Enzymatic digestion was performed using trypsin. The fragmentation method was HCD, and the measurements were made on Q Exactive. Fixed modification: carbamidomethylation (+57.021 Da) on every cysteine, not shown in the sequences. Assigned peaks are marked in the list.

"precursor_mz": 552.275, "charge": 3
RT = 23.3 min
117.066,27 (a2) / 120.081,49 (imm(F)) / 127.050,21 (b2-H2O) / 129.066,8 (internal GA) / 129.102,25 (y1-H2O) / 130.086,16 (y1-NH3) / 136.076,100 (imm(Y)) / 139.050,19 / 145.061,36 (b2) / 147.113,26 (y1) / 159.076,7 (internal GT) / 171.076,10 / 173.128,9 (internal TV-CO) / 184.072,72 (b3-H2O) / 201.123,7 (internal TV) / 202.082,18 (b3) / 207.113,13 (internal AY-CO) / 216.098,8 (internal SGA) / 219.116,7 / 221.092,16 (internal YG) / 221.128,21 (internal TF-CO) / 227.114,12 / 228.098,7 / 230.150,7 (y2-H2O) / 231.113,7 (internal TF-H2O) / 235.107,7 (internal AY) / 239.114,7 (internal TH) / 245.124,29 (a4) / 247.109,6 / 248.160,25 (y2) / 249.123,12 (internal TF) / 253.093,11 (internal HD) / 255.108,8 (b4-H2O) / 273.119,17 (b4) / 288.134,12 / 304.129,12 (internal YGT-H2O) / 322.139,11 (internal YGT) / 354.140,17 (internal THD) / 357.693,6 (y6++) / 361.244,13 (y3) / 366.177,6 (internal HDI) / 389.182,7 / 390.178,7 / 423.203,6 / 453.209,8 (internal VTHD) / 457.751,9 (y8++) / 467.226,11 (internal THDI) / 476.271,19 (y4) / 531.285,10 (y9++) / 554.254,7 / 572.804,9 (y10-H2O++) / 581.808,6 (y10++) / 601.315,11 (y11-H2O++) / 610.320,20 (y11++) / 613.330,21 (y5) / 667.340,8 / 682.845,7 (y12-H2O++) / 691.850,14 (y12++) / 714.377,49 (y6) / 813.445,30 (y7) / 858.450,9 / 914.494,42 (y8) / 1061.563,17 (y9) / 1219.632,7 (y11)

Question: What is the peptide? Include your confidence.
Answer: GSGAYGTFTVTHDITK
Confidence in the match: very strong, 99%

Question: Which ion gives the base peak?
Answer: At m/z 136.076: imm(Y), corresponding to the immonium ion of tyrosine.

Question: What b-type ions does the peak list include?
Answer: b2, b3 and b4.

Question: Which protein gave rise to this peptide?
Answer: Catalase (catA, Q3LSM1), residues 56 to 71.